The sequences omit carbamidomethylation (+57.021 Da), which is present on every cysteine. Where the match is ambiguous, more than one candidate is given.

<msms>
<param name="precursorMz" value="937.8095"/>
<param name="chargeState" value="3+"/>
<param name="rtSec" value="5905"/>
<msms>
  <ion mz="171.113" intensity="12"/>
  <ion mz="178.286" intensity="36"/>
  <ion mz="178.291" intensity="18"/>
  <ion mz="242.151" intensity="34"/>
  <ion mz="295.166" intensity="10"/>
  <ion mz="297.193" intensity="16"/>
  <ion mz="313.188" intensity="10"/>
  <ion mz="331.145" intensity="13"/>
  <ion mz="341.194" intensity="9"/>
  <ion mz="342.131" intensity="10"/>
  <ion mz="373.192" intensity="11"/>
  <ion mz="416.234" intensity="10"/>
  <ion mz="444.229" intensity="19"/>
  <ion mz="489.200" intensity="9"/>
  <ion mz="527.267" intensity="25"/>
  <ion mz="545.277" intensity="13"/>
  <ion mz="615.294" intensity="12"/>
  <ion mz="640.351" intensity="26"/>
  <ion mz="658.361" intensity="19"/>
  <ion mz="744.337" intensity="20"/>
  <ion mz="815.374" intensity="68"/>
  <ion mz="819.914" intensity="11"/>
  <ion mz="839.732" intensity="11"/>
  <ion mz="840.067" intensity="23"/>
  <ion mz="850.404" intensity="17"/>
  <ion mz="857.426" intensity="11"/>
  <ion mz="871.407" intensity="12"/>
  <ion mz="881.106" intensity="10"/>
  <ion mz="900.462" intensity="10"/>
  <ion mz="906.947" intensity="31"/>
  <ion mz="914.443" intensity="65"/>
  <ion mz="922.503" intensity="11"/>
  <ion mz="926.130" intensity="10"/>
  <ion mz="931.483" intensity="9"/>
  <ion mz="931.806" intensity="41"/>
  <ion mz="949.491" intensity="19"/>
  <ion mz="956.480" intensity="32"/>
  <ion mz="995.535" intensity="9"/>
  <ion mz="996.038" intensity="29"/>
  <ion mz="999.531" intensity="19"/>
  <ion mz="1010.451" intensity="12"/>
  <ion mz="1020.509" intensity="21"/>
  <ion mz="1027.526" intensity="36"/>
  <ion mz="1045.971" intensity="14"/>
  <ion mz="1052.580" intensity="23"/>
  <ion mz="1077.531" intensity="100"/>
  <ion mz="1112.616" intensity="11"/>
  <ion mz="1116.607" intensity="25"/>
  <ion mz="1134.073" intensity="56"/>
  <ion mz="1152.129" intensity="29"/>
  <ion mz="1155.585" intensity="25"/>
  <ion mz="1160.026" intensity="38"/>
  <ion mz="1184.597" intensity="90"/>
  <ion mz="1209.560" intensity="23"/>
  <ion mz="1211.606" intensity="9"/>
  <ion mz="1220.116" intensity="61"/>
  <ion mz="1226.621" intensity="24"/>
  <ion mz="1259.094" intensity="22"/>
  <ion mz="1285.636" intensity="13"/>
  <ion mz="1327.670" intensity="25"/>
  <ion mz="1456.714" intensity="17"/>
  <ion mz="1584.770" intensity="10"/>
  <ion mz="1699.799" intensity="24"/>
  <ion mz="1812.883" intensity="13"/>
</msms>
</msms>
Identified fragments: 341.194 y3 +GHK; 615.294 y5 +E[Methyl]M; 744.337 y6 +E; 815.374 y7 +A; 914.443 y8 +V; 1027.526 y9 +L; 1155.585 y10 +Q; 1226.621 y11 +A; 1327.670 y12 +T; 1456.714 y13 +E; 1584.770 y14 +Q; 1699.799 y15 +D; 850.404 y15^2; 1812.883 y16 +I; 906.947 y16^2; 956.480 y17^2 +V; 1020.509 y18^2 +Q; 1077.531 y19^2 +N; 1134.073 y20^2 +I; 1184.597 y21^2 +T; 1220.116 y22^2 +A; 1285.636 y23^2 +M; 857.426 y23^3; 881.106 y24^3 +A; 171.113 b2 +LG; 242.151 b3 +A; 373.192 b4 +M; 444.229 b5 +A; 545.277 b6 +T; 658.361 b7 +I; 900.462 b9 +NQ; 999.531 b10 +V; 1112.616 b11 +I; 1211.606 y22-NH3^2; 527.267 b6-H2O; 640.351 b7-H2O; 416.234 a5; 931.806 precursor-H2O^3; 313.188 int AQL; 331.145 int GAMA
Peptide: LGAMATINQVIDQETAQLVAEE[Methyl]MGHK
Posterior probability: 0.85
Other possibilities: anything else (prob. 0.15)
Mods: methylation on E22
Error: +4.4 ppm
Explained intensity: 71%
Cleavages seen: 21 of 25
Protein match: Translation initiation factor IF-2 (infB, P0A706)
Protein's organism: Escherichia coli
Stretches of unproven order: L1-G2, E22-M23, G24-K26

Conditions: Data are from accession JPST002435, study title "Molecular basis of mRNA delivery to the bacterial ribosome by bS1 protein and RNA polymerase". The sample originates from Escherichia coli. The sample: fraction: peptide SEC fraction 7. Protease for the digest: trypsin. For these measurements the instrument was Orbitrap Fusion Lumos and fragmentation was done by HCD.